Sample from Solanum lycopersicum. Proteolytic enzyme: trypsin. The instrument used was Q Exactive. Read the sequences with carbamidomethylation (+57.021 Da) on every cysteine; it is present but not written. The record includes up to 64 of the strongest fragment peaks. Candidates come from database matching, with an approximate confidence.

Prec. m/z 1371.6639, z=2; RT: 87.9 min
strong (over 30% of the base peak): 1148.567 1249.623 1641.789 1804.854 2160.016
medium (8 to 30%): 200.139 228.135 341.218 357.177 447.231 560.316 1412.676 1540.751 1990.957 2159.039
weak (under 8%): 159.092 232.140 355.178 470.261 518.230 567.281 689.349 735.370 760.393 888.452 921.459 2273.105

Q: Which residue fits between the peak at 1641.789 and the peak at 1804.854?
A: Between the peaks lies a gap of 163.065, matching tyrosine (Y), for which the residue mass is 163.063.

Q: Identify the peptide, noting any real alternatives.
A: NLLENPAWYTQYTPYQAEISQGR
Est. probability: 99%
Lower-ranked matches: none found

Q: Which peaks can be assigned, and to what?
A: 159.092 [W immonium] | 200.139 [a2] | 228.135 [b2] | 232.140 [y2] | 341.218 [b3] | 355.178 [internal PAW] | 357.177 [internal LEN] | 447.231 [y4] | 470.261 [b4] | 560.316 [y5] | 567.281 [b5-NH3] | 689.349 [y6] | 735.370 [b7-NH3] | 760.393 [y7] | 888.452 [y8] | 921.459 [b8-NH3] | 1148.567 [y10] | 1249.623 [y11] | 1412.676 [y12] | 1540.751 [y13] | 1641.789 [y14] | 1804.854 [y15] | 1990.957 [y16] | 2159.039 [y18] | 2273.105 [y19]

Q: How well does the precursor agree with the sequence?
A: From the calculated m/z, 1371.6615, an error of +1.7 ppm follows.